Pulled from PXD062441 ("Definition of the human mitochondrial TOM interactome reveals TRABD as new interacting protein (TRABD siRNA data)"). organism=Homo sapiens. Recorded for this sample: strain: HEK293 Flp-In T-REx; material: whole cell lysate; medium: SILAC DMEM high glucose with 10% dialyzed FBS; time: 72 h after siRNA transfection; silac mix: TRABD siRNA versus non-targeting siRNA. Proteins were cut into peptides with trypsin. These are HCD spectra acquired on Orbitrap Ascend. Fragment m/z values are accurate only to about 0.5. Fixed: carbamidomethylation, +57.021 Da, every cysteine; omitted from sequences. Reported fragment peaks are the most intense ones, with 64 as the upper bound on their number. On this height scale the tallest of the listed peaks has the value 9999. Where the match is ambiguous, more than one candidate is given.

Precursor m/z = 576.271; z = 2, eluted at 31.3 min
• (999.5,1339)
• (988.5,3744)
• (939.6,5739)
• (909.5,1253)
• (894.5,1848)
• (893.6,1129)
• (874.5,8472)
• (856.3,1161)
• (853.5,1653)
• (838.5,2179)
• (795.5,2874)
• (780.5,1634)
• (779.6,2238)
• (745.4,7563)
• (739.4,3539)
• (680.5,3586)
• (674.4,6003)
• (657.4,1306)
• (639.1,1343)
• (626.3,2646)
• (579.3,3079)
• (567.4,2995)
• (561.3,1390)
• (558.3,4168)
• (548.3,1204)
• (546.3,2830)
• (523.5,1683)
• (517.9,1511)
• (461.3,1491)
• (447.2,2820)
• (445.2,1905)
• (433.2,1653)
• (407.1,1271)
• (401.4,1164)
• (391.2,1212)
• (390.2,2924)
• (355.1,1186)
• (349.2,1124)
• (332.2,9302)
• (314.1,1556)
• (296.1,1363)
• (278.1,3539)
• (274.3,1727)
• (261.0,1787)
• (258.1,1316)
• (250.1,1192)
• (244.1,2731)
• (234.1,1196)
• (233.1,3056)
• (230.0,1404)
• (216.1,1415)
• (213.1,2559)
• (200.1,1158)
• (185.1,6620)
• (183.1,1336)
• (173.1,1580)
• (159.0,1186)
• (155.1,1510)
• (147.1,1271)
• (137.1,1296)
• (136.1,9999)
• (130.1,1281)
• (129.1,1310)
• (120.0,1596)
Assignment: YNEAQVDFR(+10) (99%)
Mods: a heavy SILAC label on R9
Elemental formula: C44[13C]6H72N10[15N]4O17
Bond coverage: 8 of 8
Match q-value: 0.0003
Organism: Homo sapiens
Precursor neutral mass: 1150.527 Da
What each peak is: y2 (332.2), y7 (874.5), y6 (745.4), y1 (185.1), y5 (674.4), y8 (988.5), b2 (278.1), precursor-H2O^2+ (567.4), b3-NH3 (390.2), y4 (546.3), y3 (447.2), b2-NH3 (261.0), imm. F (120.0), y2-H2O (314.1), b4-NH3 (461.3), b3 (407.1), a2 (250.1)